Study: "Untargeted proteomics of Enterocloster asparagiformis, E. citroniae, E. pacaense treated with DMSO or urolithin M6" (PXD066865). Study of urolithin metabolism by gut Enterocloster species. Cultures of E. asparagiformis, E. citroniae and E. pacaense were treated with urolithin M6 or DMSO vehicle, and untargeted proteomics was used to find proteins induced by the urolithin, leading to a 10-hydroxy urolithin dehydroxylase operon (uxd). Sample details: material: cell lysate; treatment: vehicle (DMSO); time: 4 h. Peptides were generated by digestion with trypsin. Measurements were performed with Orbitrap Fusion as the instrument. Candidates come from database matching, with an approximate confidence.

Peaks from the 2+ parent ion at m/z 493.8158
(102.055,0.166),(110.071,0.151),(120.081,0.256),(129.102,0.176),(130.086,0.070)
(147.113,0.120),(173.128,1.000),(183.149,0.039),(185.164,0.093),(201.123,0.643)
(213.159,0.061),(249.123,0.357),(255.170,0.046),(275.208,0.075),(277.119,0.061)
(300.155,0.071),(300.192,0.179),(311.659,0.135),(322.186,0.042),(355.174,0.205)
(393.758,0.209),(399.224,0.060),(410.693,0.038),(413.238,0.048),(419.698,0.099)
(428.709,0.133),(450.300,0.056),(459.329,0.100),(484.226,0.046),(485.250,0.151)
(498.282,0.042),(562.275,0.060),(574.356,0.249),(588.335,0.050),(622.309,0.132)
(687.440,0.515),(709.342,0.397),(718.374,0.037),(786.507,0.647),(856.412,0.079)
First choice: SLVLDALKK (confidence 0.99)
Chemical formula: C45H83N11O13 | Calculated monoisotopic mass: 985.6172 Da | Precursor error: -0.1 ppm | Bond coverage: 7 of 8 | Neutral mass: 985.617 Da | Order not shown by the fragments: A6-L7
Annotation:
* 147.113 = y1
* 275.208 = y2
* 459.329 = y4
* 574.356 = y5
* 687.440 = y6
* 786.507 = y7
* 393.758 = y7 2+
* 450.300 = y8 2+
* 201.123 = b2
* 300.192 = b3
* 129.102 = y1-H2O
* 130.086 = y1-NH3
* 173.128 = a2
* 185.164 = LV-CO internal
* 213.159 = LV internal
* 300.155 = LDA internal
* 399.224 = VLDA internal
* 413.238 = LDAL internal